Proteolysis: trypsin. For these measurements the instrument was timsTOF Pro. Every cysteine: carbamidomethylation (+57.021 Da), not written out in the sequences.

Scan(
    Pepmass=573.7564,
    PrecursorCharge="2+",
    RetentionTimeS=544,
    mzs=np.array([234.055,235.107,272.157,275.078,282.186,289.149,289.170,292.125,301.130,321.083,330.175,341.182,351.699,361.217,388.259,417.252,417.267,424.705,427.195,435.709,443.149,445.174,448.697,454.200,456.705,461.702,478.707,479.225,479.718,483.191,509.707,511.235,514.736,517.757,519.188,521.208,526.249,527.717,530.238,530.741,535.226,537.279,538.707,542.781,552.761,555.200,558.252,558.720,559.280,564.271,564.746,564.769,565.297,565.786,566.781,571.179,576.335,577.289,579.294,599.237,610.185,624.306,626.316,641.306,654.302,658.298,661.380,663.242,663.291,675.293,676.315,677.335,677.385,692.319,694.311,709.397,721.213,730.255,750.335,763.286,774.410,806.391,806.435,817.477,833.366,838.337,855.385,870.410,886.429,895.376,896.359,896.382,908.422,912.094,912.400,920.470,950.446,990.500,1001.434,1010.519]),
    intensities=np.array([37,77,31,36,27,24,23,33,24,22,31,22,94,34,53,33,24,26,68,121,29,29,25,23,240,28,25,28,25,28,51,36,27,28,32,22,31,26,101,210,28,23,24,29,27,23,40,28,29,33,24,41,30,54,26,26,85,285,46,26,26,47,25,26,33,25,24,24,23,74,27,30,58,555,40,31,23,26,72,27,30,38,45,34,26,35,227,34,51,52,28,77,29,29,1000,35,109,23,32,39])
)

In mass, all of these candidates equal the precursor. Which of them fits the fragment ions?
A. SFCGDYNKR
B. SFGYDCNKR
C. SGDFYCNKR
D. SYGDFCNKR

The answer is B.

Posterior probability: 99%
Peak assignments:
235.11 b2
289.15 y4++
292.13 b3
417.25 y3
456.71 y7++
483.19 internal FGYD
530.24 y8++
559.28 y4-H2O
564.75 precursor-H2O++
577.29 y4
675.29 y5-NH3
692.32 y5
730.26 b6
838.34 y6-NH3
855.39 y6
895.38 y7-NH3
912.40 y7